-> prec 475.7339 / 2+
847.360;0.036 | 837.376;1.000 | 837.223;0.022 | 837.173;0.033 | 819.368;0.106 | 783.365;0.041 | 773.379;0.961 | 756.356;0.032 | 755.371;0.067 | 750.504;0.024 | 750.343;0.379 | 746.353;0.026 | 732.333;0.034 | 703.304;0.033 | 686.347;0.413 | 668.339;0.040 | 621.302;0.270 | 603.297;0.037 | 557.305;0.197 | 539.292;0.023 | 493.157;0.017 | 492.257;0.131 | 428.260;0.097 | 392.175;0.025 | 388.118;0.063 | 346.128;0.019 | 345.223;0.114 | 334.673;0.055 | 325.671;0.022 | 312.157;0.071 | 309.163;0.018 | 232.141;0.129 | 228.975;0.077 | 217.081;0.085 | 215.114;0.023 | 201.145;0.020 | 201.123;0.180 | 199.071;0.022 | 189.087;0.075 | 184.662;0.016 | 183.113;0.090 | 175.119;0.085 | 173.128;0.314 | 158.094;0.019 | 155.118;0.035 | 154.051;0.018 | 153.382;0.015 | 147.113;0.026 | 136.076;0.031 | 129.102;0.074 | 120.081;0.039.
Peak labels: y1-NH3 158.094; a2 173.128; y1 175.119; b2-H2O 183.113; internal-SE-CO 189.087; internal-SE-H2O 199.071; b2 201.123; y2-NH3 215.114; internal-SE 217.081; y2 232.141; b3-H2O 312.157; y3 345.223; y4-CH4SO 428.260; y4 492.257; internal-SEEM[Oxidation] 493.157; y5-CH4SO 557.305; y5-H2O 603.297; y5 621.302; y6-CH4SO 686.347; y6-H2O 732.333; y6 750.343; y7-CH4SO 773.379; y7-H2O 819.368; y7 837.376
Assignment: ISEEM[Oxidation]LGR (99%)
Calculated mass: 949.4539 Da
Share of listed intensity explained: 84%
Bond coverage: 7 of 7
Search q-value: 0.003
Precursor neutral mass: 949.453 Da
Residues whose order the peaks leave open: none

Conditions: Sample conditions: organism: Metallosphaera javensis and Candidatus Micrarchaeota ARM-1; material: whole cells; treatment: co-culture with symbiont ARM-1. The peptides result from digestion with trypsin. Instrument: Orbitrap Exploris 480; fragmentation: HCD.